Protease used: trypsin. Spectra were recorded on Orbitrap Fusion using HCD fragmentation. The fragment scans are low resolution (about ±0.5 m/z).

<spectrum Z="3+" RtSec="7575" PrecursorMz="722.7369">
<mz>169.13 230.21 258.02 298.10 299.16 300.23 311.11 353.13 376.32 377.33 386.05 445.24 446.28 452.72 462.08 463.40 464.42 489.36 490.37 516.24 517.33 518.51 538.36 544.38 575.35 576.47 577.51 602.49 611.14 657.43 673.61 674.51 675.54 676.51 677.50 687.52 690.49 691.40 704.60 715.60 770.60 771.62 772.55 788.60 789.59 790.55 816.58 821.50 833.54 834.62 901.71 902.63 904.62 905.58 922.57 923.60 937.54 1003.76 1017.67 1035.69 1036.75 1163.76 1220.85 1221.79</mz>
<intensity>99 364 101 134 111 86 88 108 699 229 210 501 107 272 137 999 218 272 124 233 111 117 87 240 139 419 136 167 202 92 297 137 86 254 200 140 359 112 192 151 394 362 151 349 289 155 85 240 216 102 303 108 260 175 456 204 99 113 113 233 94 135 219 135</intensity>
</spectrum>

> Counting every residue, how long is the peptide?
15 residues.

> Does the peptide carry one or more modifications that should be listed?
Yes. What should be reported: a TMT 6/10/11-plex tag on the N-terminus and a TMT 6/10/11-plex tag on K15.

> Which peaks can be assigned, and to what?
y1 +K(+229.16) 376.32, y2 +S 463.40, y3 +I 576.47, y4 +Q 704.60, y5 +E 833.54, y7 +GI 1003.76, y10^2 +TLQ 673.61, b3 +(+229.16)-MLT 575.35, b4 +D 690.49, b5 +M 821.50, b6 +T 922.57, b7 +L 1035.69, b7^2 518.51, b8 +Q 1163.76, b9 +G 1220.85, b9^2 611.14, y4-NH3 687.52, y5-NH3 816.58, b6-H2O 904.62, y1 M+1 377.33, y2 M+1 464.42, y3 M+1 577.51, b4 M+1 691.40, y5 M+1 834.62, b6-H2O M+1 905.58, b6 M+1 923.60, b7 M+1 1036.75, b9 M+1 1221.79

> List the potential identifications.
#1 (+229.16)-MLTDMTLQGIEQISK(+229.16) (confident, 99%)

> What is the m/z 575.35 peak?
Peak m/z 575.35 -> b3: the first 3 residues (MLT), charge 1+.

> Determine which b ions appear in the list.
b3, b4, b5, b6, b7, b8 and b9.

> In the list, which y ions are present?
y1, y2, y3, y4, y5, y7 and y10.